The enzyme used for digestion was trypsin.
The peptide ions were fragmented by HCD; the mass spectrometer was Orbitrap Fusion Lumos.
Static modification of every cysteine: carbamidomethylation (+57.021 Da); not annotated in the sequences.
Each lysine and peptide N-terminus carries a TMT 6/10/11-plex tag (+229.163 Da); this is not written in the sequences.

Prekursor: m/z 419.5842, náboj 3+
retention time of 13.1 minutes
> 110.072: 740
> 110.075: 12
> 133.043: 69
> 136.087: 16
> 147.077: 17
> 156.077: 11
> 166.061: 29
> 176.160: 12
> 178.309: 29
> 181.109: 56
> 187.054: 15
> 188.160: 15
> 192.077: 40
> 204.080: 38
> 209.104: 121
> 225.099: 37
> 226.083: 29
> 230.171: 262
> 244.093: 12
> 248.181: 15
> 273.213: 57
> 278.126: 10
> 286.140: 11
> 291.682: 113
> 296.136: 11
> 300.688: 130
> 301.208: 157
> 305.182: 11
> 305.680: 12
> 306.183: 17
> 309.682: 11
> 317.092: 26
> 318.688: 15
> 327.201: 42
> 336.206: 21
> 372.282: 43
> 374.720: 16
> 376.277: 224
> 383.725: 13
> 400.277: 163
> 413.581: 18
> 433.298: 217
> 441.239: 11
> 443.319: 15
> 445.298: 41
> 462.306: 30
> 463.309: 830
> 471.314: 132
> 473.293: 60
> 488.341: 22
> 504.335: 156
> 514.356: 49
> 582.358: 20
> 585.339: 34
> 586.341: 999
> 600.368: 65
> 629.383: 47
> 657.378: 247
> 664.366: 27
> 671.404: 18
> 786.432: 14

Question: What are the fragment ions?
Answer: 586.341 [b4], 463.309 [y2], 110.072 [immonium H], 230.171 [tag ion], 657.378 [b5], 376.277 [y1], 400.277 [b2], 301.208 [b1], 471.314 [b3], 300.688 [y3++], 209.104 [AH internal], 291.682 [y3-H2O++], 600.368 [y3], 273.213 [a1], 181.109 [AH-CO internal], 629.383 [a5], 372.282 [a2], 327.201 [y4-H2O++], 445.298 [y2-H2O], 225.099 [HS internal], 336.206 [y4++], 582.358 [y3-H2O], 413.581 [prec-H2O+++], 671.404 [y4], 443.319 [a3], 786.432 [y5], 296.136 [AHS internal], 441.239 [b7++], 286.140 [VAD internal], 278.126 [AHS-H2O internal]

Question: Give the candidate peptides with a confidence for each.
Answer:
* AVADAHSK - 99%

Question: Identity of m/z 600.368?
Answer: m/z 600.368, ion y3, the last 3 residues (HSK), charge 1+.